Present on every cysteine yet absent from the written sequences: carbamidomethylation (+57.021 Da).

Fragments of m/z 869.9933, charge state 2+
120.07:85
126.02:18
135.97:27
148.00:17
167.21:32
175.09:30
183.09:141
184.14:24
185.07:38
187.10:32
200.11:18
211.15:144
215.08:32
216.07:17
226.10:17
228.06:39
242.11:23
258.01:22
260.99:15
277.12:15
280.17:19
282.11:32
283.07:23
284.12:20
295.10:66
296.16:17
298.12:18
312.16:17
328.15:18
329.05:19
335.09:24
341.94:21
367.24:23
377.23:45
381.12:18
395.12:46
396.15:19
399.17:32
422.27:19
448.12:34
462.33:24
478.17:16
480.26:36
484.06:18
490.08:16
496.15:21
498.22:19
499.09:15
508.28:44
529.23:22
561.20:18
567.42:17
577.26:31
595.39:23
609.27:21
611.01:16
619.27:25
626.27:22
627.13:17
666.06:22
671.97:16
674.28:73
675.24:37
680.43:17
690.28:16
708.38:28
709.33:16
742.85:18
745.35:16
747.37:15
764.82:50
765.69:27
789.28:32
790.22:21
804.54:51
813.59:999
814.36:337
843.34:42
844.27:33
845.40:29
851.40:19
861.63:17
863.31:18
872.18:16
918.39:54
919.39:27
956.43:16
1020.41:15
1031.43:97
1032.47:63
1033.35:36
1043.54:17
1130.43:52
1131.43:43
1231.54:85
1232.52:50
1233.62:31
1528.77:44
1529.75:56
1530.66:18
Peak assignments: 175.09 = y1 | 183.09 = a2 | 211.15 = b2 | 335.09 = y2 | 367.24 = a4 | 377.23 = b4-H2O | 395.12 = b4 | 448.12 = y3 | 480.26 = a5 | 508.28 = b5 | 561.20 = y4 | 609.27 = b6 | 674.28 = y5 | 675.24 = y5+i | 708.38 = b7 | 709.33 = b7+i | 764.82 = y13²⁺ | 789.28 = y6 | 813.59 = y14²⁺ | 918.39 = y7 | 919.39 = y7+i | 1031.43 = y8 | 1032.47 = y8+i | 1130.43 = y9 | 1131.43 = y9+i | 1231.54 = y10 | 1232.52 = y10+i | 1528.77 = y13
Peptide call: IPPSITVLEDLIICR
Certainty: very high
Modified residues: only the fixed ones; Elemental formula: C78H135N19O23S; Calculated mass: 1737.9699 Da; Mass error: +1.2 ppm; Matched intensity: 53%; Neutral mass: 1737.972 Da; Residues whose order the peaks leave open: P3-S4

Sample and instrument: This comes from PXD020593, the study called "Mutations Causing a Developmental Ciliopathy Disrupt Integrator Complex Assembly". Species listed for the study: Drosophila melanogaster and Homo sapiens. Recorded for this sample: strain: S2. The peptides result from digestion with trypsin. Recorded on Orbitrap Fusion. The fragment scans are low resolution (about ±0.5 m/z).